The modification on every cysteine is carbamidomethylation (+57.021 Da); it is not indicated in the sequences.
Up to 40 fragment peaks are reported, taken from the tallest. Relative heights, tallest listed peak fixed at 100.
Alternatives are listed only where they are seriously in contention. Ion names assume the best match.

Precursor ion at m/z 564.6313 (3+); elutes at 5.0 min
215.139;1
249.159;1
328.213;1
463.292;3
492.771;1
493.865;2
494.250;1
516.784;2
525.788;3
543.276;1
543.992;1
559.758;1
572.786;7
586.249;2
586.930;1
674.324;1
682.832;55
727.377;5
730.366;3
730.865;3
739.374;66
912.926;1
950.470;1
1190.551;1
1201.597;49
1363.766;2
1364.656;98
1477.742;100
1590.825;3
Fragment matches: nothing assigned
ID: not identified
Observed mass: 1690.872 Da

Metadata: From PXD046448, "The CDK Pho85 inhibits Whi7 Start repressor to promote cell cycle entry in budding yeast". The sample was obtained from Saccharomyces cerevisiae. Recorded for this sample: genotype: wild type. The proteins had been digested by trypsin.